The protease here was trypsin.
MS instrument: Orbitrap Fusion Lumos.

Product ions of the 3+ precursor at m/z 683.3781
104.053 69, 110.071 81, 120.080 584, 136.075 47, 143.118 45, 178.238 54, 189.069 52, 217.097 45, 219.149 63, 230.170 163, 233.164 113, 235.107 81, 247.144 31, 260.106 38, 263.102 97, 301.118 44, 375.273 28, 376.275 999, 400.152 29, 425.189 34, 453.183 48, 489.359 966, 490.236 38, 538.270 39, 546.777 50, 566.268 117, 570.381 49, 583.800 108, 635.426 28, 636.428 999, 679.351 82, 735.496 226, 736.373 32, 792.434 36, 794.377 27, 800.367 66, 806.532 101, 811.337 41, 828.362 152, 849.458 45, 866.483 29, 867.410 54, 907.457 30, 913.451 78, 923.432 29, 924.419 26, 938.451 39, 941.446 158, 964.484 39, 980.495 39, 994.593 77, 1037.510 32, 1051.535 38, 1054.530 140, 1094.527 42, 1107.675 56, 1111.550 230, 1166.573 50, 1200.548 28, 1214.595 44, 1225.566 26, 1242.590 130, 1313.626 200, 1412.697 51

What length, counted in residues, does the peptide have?
Residues: 16.

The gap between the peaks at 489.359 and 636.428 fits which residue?
Measured gap 147.069 versus residue mass 147.068: a match to phenylalanine (F).

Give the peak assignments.
376.275: y1 +K(tmt)
489.359: y2 +L
636.428: y3 +F
735.496: y4 +V
806.532: y5 +A
994.593: y7 +GM
1107.675: y8 +L
263.102: b2 +FD
828.362: b7
941.446: b8 +L
1054.530: b9 +L
1111.550: b10 +G
1242.590: b11 +M
1313.626: b12 +A
1412.697: b13 +V
811.337: b7-NH3
923.432: b8-H2O
924.419: b8-NH3
1037.510: b9-NH3
1094.527: b10-NH3
1225.566: b11-NH3
235.107: a2
800.367: a7
913.451: a8
1214.595: a11
189.069: internal-GM
219.149: internal-VF-CO
247.144: internal-VF
260.106: internal-GMA
453.183: internal-SNNH
104.053: imm. M
110.071: imm. H
120.080: imm. F
230.170: cleaved tag

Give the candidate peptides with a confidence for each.
FDLSNNHLLGMAVFLK(tmt)
Confidence in the match: 99%

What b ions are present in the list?
b2, b7, b8, b9, b10, b11, b12 and b13.

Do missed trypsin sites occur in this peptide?
None present.

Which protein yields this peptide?
Fatty acid synthase (FASN, A0ABI7YDG3), residues 1927 to 1942.